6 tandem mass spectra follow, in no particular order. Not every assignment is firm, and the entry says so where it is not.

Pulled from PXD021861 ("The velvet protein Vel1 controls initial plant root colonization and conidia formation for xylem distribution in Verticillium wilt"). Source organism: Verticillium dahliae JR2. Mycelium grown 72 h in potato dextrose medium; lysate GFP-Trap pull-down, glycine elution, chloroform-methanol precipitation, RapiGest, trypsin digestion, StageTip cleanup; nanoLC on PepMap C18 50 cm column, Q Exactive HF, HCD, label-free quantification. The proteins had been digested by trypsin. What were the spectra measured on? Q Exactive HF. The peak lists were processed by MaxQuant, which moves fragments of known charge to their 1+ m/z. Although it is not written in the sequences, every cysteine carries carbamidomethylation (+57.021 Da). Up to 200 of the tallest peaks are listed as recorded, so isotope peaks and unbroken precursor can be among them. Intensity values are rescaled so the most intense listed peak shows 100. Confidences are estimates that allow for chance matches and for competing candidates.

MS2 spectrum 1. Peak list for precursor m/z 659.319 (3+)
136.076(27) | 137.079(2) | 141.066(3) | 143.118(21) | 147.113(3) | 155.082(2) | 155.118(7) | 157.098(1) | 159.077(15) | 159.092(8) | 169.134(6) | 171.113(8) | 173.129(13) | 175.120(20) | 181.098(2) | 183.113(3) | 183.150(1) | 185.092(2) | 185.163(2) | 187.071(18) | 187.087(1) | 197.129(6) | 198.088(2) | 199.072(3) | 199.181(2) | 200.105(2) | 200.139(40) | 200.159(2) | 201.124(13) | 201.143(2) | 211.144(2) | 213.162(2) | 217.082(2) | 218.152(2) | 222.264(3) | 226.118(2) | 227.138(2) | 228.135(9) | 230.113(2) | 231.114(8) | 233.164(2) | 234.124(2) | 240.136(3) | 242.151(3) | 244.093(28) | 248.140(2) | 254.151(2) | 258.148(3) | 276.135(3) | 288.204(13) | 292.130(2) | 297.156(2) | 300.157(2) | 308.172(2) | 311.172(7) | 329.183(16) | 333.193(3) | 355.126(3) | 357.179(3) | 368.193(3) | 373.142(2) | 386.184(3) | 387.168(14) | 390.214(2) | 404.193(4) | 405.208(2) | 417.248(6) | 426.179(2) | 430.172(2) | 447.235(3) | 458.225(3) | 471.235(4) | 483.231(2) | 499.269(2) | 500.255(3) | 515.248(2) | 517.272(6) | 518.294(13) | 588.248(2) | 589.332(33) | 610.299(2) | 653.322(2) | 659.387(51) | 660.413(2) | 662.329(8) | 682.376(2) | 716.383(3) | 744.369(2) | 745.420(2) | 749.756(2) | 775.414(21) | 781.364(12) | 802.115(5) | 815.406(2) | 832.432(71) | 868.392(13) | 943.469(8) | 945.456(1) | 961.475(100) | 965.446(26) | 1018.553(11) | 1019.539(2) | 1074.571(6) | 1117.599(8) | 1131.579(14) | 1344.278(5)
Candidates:
1) QFQLYQSNPSGNYGGWK picked at isotope +2 - very likely, 85%
Ions assigned: 136.076 = immonium Y, 965.446 = y9, 387.168 = b3-NH3, 868.392 = y8, 781.364 = y7, 662.329 = b5-H2O, 159.092 = immonium W, 404.193 = b3, 147.113 = y1, 447.235 = y4, 333.193 = y2, 386.184 = b3-H2O, 500.255 = b4-NH3, 276.135 = b2, 610.299 = y5, 248.140 = a2, 137.079 = immonium Y 13C, 499.269 = b4-H2O, 483.231 = y9++, 390.214 = y3

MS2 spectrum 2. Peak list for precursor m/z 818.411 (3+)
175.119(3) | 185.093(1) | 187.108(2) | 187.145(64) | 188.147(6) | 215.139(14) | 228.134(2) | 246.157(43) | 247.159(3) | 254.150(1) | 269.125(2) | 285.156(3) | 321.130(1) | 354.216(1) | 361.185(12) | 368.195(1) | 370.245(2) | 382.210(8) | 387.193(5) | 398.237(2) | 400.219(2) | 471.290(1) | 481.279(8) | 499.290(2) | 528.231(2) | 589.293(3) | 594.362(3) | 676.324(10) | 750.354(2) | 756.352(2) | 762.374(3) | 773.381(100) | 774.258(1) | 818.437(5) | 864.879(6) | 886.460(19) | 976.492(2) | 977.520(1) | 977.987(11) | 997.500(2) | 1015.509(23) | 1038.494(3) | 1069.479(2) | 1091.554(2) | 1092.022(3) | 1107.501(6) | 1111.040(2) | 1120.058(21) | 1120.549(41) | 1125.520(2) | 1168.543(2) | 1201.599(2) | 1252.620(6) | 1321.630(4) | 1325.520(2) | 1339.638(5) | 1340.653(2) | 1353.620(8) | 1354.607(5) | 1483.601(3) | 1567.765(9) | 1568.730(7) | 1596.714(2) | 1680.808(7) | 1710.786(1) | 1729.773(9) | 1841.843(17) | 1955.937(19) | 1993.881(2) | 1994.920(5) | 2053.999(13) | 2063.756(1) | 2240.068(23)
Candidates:
1) TIGGAVLLGGDFESVELPSLDDAR + a sodium ion in place of a proton (+21.982 Da) (site open) - very likely, 90%
Ions assigned: 773.381 = y7, 187.145 = a2, 246.157 = y2, 1015.509 = y9, 1120.058 = y22++, 886.460 = y8, 1841.843 = y17, 215.139 = b2, 2053.999 = y19, 361.185 = y3, 977.987 = y18++, 676.324 = y6, 1567.765 = b16, 481.279 = b6-H2O, 382.210 = b5-H2O, 1252.620 = b13, 864.879 = y16++, 188.147 = a2 13C, 1339.638 = b14, 387.193 = y7++, 1321.630 = b14-H2O, 285.156 = int GGAV, 594.362 = b7-H2O, 175.119 = y1, 589.293 = y5, 247.159 = y2 13C, 228.134 = int IGG, 1201.599 = y11, 997.500 = y9-H2O, 1111.040 = y22-H2O++, 528.231 = int PSLDD, 499.290 = b6, 756.352 = y7-NH3, 400.219 = b5, 750.354 = y13++, 1596.714 = y14-H2O, 187.108 = int SV, 1091.554 = y21++, 1710.786 = y16-H2O, 471.290 = a6, 254.150 = b3-H2O, 185.093 = int PS

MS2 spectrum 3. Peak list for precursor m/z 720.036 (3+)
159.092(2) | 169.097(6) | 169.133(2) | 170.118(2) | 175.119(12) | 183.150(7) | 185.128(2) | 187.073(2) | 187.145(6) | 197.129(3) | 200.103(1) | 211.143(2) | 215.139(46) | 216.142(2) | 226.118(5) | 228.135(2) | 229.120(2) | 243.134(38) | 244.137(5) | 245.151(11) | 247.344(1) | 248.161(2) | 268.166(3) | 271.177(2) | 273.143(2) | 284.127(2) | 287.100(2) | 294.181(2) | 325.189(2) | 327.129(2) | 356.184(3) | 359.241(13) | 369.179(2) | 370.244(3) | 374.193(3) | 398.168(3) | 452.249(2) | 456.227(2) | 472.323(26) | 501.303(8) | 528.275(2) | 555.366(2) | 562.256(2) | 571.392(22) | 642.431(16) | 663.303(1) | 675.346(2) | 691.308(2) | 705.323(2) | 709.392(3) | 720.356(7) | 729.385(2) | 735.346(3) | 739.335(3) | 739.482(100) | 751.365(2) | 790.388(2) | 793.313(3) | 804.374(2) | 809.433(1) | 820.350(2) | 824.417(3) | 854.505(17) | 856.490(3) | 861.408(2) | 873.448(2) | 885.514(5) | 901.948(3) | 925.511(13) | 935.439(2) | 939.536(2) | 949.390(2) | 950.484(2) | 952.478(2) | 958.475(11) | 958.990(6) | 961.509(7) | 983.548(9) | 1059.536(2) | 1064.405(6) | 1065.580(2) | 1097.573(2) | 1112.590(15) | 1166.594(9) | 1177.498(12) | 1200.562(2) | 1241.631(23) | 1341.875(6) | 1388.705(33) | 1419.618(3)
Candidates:
1) IELN[Deamidated]GNKFEEEDPAVIALR - likely, 70%
2) IELNGN[Deamidated]KFEEEDPAVIALR - long shot, 15%
Ions assigned (top candidate): 739.482 = y7, 215.139 = a2, 243.134 = b2, 1388.705 = y12, 472.323 = y4, 1241.631 = y11, 571.392 = y5, 854.505 = y8, 642.431 = y6, 1112.590 = y10, 359.241 = y3, 175.119 = y1, 958.475 = y17++, 983.548 = y9, 169.097 = int PA, 244.137 = b2 13C, 901.948 = y16++, 370.244 = y7++, 1419.618 = b12, 268.166 = int PAV, 216.142 = a2 13C, 185.128 = int IA, 287.100 = int N[Deamidated]GN, 271.177 = y2-NH3, 528.275 = b5, 229.120 = int LN[Deamidated]

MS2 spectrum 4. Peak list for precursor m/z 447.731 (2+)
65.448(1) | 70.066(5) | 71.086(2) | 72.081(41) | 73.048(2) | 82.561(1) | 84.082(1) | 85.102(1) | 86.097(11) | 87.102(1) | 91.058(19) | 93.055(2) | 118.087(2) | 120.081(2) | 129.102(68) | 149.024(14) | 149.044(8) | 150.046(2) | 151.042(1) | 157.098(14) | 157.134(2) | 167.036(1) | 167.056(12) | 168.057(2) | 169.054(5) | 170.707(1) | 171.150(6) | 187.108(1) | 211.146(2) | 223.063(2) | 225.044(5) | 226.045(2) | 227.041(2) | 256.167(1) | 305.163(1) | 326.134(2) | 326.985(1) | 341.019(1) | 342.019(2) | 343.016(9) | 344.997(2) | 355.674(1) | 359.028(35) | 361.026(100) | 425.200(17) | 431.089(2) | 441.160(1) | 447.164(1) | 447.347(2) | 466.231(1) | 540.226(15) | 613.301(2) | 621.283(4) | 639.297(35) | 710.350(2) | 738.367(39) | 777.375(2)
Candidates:
1) GVVVDGLDV and a sodium ion in place of a proton (+21.982 Da), position not fixed by the fragments - very likely, 90%
Ions assigned: 129.102 = a2, 72.081 = immonium V, 738.367 = y7, 639.297 = y6, 425.200 = y4, 540.226 = y5, 157.098 = b2, 86.097 = immonium L/I, 621.283 = y6-H2O, 118.087 = y1, 777.375 = b8, 87.102 = immonium L/I 13C, 256.167 = b3

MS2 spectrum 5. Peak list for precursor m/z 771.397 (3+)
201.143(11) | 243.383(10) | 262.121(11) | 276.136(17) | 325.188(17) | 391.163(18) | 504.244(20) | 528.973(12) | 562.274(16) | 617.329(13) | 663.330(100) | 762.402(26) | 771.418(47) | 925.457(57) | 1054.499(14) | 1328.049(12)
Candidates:
1) LDFQLPINFGLEYVTADSAAK - very likely, 90%
Ions assigned: 663.330 = y7, 925.457 = y9, 762.402 = y8, 504.244 = b4, 391.163 = int DFQ, 325.188 = int PIN, 276.136 = int FQ, 562.274 = y6, 1054.499 = y10, 617.329 = b5

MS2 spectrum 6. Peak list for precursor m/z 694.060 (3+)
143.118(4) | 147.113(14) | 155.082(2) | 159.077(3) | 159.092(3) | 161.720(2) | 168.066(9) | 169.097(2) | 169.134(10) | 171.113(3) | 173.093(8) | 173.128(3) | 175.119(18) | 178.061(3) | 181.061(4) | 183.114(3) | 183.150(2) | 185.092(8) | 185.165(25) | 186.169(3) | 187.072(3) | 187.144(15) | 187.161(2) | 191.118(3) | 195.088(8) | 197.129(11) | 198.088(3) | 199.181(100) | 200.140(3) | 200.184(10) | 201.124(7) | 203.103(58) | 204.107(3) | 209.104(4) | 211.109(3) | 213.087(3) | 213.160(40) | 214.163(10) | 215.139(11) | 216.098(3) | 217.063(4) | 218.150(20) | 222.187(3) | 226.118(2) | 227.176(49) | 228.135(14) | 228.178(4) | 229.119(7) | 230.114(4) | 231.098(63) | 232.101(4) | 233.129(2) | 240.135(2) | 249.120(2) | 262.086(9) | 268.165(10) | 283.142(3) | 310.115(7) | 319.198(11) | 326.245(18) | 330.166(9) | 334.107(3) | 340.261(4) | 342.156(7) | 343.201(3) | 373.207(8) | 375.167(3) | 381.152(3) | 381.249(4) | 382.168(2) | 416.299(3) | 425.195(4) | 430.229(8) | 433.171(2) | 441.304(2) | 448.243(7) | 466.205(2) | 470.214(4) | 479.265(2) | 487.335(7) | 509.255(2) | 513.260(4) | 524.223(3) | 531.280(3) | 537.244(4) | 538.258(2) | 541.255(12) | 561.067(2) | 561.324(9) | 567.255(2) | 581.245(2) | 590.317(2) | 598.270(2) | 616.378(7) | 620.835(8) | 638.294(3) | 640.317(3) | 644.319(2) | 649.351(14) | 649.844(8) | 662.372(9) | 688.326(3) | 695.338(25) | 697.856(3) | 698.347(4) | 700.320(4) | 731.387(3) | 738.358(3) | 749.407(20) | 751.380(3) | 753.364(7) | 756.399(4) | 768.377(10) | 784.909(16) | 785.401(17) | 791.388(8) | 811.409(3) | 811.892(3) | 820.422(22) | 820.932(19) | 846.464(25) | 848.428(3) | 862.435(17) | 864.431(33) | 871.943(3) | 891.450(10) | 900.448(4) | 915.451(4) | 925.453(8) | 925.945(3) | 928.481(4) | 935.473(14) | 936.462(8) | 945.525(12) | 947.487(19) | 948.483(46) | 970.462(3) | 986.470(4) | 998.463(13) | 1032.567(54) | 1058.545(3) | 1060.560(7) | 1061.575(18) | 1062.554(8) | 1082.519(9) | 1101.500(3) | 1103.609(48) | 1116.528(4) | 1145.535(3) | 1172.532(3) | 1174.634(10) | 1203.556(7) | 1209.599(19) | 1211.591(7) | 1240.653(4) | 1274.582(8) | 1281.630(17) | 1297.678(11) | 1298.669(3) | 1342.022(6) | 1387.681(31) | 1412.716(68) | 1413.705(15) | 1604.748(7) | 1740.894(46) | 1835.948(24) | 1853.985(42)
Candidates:
1) LILTAGVN[Deamidated]GHASVTEEALKR - very likely, 90%
Ions assigned: 199.181 = a2, 1412.716 = y13, 231.098 = int TE, 203.103 = int TE-CO, 1032.567 = y9, 227.176 = b2, 1103.609 = y10, 1740.894 = y17, 1853.985 = y18, 846.464 = y7, 1835.948 = y18-H2O, 820.422 = y16++, 175.119 = y1, 862.435 = y17-NH3++, 784.909 = y15++, 187.144 = int LT-CO, 228.135 = int AGV, 649.351 = y12++, 945.525 = y8, 215.139 = int LT, 1297.678 = y12, 197.129 = int LT-H2O, 200.184 = a2 13C, 330.166 = int VTE, 620.835 = y11++, 373.207 = y6++, 173.093 = int TA, 195.088 = int GH, 487.335 = y4, 616.378 = y5, 201.124 = int VT, 310.115 = int N[Deamidated]GH, 340.261 = b3, 756.399 = y14++, 228.178 = b2 13C, 230.114 = int TAG, 698.347 = y13-NH3++, 209.104 = int HA, 232.101 = int TE 13C, 1240.653 = y11, 213.087 = int TE-H2O, 159.077 = int AS, 697.856 = y13-H2O++, 204.107 = int TE-CO 13C, 381.152 = int N[Deamidated]GHA, 811.409 = y16-H2O++, 183.114 = int VT-H2O, 416.299 = y3, 200.140 = y3-NH3++, 173.128 = int VT-CO, 441.304 = b4, 155.082 = int TA-H2O